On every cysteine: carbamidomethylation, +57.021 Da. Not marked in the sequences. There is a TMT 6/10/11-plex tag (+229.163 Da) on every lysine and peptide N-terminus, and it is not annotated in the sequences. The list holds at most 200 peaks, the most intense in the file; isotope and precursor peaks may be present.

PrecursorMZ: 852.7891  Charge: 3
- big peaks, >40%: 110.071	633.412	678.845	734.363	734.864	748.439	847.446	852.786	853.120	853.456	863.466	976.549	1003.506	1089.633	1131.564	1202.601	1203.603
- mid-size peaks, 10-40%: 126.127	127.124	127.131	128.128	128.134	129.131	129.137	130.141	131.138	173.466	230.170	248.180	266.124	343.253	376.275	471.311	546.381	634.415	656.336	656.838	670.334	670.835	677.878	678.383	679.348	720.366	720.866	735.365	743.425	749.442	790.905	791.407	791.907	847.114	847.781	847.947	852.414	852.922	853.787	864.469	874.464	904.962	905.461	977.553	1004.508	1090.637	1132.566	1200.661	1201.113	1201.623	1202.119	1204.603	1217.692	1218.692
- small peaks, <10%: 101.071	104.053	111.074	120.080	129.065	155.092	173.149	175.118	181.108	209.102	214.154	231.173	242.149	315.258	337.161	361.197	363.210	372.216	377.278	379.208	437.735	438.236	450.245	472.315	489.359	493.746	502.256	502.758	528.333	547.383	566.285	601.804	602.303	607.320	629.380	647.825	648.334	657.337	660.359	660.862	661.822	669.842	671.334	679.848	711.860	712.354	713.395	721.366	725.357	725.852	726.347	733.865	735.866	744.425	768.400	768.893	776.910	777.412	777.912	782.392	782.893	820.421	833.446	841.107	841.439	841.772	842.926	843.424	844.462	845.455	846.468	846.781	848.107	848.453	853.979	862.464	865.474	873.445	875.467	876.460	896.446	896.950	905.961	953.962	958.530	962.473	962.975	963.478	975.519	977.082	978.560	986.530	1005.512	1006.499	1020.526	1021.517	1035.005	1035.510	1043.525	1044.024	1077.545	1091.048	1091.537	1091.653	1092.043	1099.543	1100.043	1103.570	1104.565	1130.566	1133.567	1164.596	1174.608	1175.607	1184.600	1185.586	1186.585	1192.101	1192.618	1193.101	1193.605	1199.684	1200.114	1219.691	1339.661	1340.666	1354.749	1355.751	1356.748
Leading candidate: LQGTNMEQAHQLIN(deam)DSGLK (confidence 99%)
PTMs: deamidation on N14
Molecular formula: C103[13C]8H184N28[15N]2O36S
Mass error: +1.4 ppm
Cleavages seen: 18 of 18
Organism: Chaetomium thermophilum
Measured neutral mass: 2555.345 Da
Ion assignments: 853.120: p(3+) isotope | 734.363: b(11)(2+) | 853.456: p(3+) 2nd isotope | 1202.601: b(9) | 863.466: y(6) | 976.549: y(7) | 734.864: b(11)(2+) isotope | 852.786: p(3+) | 1089.633: y(8) | 110.071: imm. H | 633.412: y(4) | 847.446: p-NH3(3+) isotope | 748.439: y(5) | 1003.506: b(7) | 1131.564: b(8) | 1203.603: b(9) isotope | 790.905: b(12)(2+) | 670.334: b(10)(2+) | 1090.637: y(8) isotope | 376.275: y(1) | 230.170: intact tag | 743.425: b(5) | 791.407: b(12)(2+) isotope | 977.553: y(7) isotope | 864.469: y(6) isotope | 1217.692: y(9) | 735.365: b(11)(2+) 2nd isotope | 847.114: p-NH3(3+) | 127.131: tag reporter | 670.835: b(10)(2+) isotope | 127.124: tag reporter | 126.127: tag reporter | 1132.566: b(8) isotope | 874.464: b(6) | 847.781: p-NH3(3+) 2nd isotope | 128.134: tag reporter | 128.128: tag reporter | 546.381: y(3) | 1200.661: y(9)-NH3 | 1004.508: b(7) isotope | 853.787: p(3+) 3rd isotope | 130.141: tag reporter | 129.131: tag reporter | 677.878: y(10)(2+) | 266.124: int(HQ) | 129.137: tag reporter | 131.138: tag reporter | 1204.603: b(9) 2nd isotope | 634.415: y(4) isotope | 749.442: y(5) isotope | 1218.692: y(9) isotope | 791.907: b(12)(2+) 2nd isotope | 904.962: b(14)(2+) | 905.461: b(14)(2+) isotope | 678.383: y(10)(2+) isotope | 343.253: b(1) | 471.311: b(2) | 875.467: b(6) isotope | 962.975: b(15)(2+) isotope | 744.425: b(5) isotope | 725.852: b(11)-NH3(2+) | 962.473: b(15)(2+) | 629.380: b(4) | 846.781: p-H2O(3+) | 1174.608: a(9) | 489.359: y(2) | 337.161: int(QAH) | 905.961: b(14)(2+) 2nd isotope | 1354.749: y(10) | 1103.570: a(8) | 1199.684: y(9)-H2O | 671.334: b(10)(2+) 2nd isotope | 1339.661: b(10) | 1133.567: b(8) 2nd isotope | 865.474: y(6) 2nd isotope | 1340.666: b(10) isotope | 846.468: a(6) | 963.478: b(15)(2+) 2nd isotope | 978.560: y(7) 2nd isotope | 104.053: imm. M | 735.866: b(11)(2+) 3rd isotope | 726.347: b(11)-NH3(2+) isotope | 1184.600: b(9)-H2O | 1005.512: b(7) 2nd isotope | 315.258: a(1) | 1355.751: y(10) isotope | 1185.586: b(9)-NH3 | 661.822: b(10)-NH3(2+) | 1175.607: a(9) isotope | 181.108: int(AH-CO) | 782.392: b(12)-NH3(2+) | 209.102: int(AH) | 101.071: imm. Q | 547.383: y(3) isotope | 845.455: y(6)-H2O | 377.278: y(1) isotope | 1219.691: y(9) 2nd isotope | 713.395: y(11)(2+) | 231.173: intact tag isotope | 1104.565: a(8) isotope | 379.208: int(HQL) | 725.357: b(11)-H2O(2+) | 1091.048: b(18)(2+) | 1035.005: y(17)-NH3(2+) | 953.962: b(15)-NH3(2+) | 1006.499: y(16)-NH3(2+) | 896.950: b(14)-NH3(2+) isotope | 528.333: b(3) | 782.893: b(12)-NH3(2+) isotope | 242.149: int(QL) | 1035.510: y(17)-NH3(2+) isotope | 958.530: y(7)-H2O | 1044.024: y(17)(2+) isotope | 896.446: b(14)-NH3(2+) | 214.154: int(QL-CO) | 450.245: int(AHQL) | 1356.748: y(10) 2nd isotope | 1043.525: y(17)(2+) | 1186.585: b(9)-NH3 isotope | 472.315: b(2) isotope | 111.074: imm. H isotope

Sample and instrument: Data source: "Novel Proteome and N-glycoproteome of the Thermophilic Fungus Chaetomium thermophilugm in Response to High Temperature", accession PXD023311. Origin (species): Thermochaetoides thermophila. The study asks how the thermophilic fungus Chaetomium thermophilum adapts to high temperature. Mycelia grown for 3 days at the minimum, optimum and maximum growth temperatures (30, 50 and 55 °C) were compared by TMT-labelled quantitative proteomics and HILIC-enriched N-glycoproteomics. The digestion used trypsin. How were the spectra acquired? On Q Exactive Plus, using HCD.